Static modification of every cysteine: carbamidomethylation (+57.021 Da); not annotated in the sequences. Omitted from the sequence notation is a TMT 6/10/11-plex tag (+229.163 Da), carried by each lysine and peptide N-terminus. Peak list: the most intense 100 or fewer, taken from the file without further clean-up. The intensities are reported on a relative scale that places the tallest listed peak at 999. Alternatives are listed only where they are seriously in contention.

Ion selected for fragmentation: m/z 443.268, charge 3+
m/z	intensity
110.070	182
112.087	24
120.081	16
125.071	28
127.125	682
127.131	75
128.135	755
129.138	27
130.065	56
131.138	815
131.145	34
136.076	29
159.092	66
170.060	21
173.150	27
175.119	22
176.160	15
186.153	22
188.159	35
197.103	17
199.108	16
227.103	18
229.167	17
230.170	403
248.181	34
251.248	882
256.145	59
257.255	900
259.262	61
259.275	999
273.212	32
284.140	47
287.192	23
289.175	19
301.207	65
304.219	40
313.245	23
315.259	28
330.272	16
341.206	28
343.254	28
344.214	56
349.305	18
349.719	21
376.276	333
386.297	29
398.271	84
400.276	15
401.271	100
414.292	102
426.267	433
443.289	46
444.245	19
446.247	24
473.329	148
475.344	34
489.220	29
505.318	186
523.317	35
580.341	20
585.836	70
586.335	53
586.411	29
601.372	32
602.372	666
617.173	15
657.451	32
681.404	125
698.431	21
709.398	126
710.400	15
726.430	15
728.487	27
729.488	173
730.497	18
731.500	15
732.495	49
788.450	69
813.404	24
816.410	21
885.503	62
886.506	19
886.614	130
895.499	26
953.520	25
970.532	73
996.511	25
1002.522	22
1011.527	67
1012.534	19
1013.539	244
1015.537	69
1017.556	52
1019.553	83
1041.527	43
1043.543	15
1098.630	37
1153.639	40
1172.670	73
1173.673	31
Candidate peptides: {"GRPWPEK": 0.99}
Modified residues: only the fixed ones | Chemical formula: C56[13C]8H100N14[15N]2O14 | Calculated monoisotopic mass: 1326.7814 Da | Cleavages seen: 6 of 6 | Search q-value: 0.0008 | Source protein: Anaphase-promoting complex subunit 4-like WD40 domain-containing protein (MGAL_10B028271, A0A8B6BXY5) | Location: 19-25 | Organism: Mytilus galloprovincialis | Observed mass: 1326.782 Da | Order not shown by the fragments: none
Matched peaks: immonium R-NH3 (112.087) | reporter (127.125) | reporter (127.131) | reporter (128.135) | reporter (129.138) | reporter (131.138) | reporter (131.145) | immonium W (159.092) | cleaved tag (230.170) | b1 (287.192) | y1 (376.276) | b2-NH3 (426.267) | y2 (505.318) | b3-NH3 (523.317) | y3 (602.372) | a4 (698.431) | b4-NH3 (709.398) | b4-NH3 iso1 (710.400) | b4 (726.430) | y4 (788.450) | y5 (885.503) | y5 iso1 (886.506)

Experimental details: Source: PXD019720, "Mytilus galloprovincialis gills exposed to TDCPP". The sample was taken from Mytilus galloprovincialis. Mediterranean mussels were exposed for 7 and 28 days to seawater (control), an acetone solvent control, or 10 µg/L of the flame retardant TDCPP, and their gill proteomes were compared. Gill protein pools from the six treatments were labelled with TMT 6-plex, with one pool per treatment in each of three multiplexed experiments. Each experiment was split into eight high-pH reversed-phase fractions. The sample was digested using trypsin. The instrument was LTQ Orbitrap Elite.